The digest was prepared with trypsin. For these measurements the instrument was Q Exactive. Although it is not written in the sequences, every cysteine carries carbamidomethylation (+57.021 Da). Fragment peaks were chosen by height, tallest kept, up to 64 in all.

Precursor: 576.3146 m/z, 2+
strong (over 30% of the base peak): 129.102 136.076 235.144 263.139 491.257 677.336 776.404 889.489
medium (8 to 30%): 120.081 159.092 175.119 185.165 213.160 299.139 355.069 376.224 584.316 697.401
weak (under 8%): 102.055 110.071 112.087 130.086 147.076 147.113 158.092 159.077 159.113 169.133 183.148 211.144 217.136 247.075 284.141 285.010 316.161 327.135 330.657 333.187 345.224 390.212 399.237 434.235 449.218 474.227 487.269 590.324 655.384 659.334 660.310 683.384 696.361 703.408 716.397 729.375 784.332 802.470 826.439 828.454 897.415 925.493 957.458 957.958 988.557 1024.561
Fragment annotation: immonium R-NH3 (112.087), immonium Y (136.076), y1-NH3 (158.092), GT internal (159.077), immonium W (159.092), y1 (175.119), VL-CO internal (185.165), VL internal (213.160), a2 (235.144), b2 (263.139), y3-NH3 (316.161), y6-NH3++ (330.657), y3 (333.187), b3 (376.224), LVW internal (399.237), y4 (434.235), y5-NH3 (474.227), y5 (491.257), y6-NH3 (660.310), y6 (677.336), y7 (776.404), y8 (889.489), y9 (988.557)
Rank 1: YVLVWGTSAR
Probability correct: 99%
Mods: none | Elemental formula: C54H82N14O14 | Calculated monoisotopic mass: 1150.6135 Da | Mass error: +1.0 ppm | Matched intensity: 77% | From protein: Developmentally-regulated GTP-binding protein (SHCRBa_032_N13_F_120, A0A059Q004)